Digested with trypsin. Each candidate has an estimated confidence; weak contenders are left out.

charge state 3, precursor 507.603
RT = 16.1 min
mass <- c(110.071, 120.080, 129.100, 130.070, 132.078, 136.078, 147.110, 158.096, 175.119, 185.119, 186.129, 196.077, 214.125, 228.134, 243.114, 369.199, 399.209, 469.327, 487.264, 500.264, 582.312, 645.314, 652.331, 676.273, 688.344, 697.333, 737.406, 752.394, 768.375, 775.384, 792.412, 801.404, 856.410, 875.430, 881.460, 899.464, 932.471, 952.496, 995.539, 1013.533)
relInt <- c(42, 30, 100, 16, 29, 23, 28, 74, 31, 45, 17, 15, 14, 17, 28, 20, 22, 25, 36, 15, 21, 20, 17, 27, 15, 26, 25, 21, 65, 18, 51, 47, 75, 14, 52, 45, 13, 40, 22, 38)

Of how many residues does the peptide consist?
Number of residues: 14.

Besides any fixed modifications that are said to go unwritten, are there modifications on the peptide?
No.

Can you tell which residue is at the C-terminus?
Arginine, i.e. R.

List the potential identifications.
NQLNVALADNVHGR, 0.99

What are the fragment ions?
y1+ +R at 175.12 | y3+ +HG at 369.20 | y5+ +NV at 582.31 | y6+ +D at 697.33 | y7+ +A at 768.38 | y8+ +L at 881.46 | y9+ +A at 952.50 | imm. H at 110.07

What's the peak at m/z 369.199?
The annotation at m/z 369.199 is y3+, which stands for the last 3 residues (HGR), charge 1+.

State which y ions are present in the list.
y1, y3, y5, y6, y7, y8 and y9.